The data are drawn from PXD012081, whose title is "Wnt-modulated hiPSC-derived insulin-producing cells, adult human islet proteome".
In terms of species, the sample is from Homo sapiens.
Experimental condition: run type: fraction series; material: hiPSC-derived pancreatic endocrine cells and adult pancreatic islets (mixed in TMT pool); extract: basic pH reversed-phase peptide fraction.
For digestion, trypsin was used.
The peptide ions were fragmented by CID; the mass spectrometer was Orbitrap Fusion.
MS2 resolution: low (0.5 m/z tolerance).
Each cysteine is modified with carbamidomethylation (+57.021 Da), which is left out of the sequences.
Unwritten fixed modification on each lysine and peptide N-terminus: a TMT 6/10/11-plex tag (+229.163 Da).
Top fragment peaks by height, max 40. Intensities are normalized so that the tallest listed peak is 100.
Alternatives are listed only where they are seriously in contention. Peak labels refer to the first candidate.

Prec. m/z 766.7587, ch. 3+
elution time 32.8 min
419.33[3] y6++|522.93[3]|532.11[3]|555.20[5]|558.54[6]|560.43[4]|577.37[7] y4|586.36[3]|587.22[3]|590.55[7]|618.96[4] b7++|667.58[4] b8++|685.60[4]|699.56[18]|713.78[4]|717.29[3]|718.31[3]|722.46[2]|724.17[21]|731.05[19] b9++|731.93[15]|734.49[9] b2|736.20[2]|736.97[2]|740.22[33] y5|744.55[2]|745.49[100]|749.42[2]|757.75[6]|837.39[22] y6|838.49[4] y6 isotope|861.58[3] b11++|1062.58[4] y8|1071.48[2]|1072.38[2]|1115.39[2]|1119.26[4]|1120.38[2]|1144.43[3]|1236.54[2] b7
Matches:
1. KM(ox)NM(ox)LAGPQPYGGSK | near certain
Mods: oxidation on M2 and oxidation on M4 | Theoretical neutral mass: 2297.2480 Da | Error: +2.7 ppm | Share of listed intensity explained: 33% | Bonds covered: 6 of 14 | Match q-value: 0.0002 | Taxon: Homo sapiens | Neutral mass: 2297.254 Da | Stretches of unproven order: K1-M2, N3-G7, G12-K15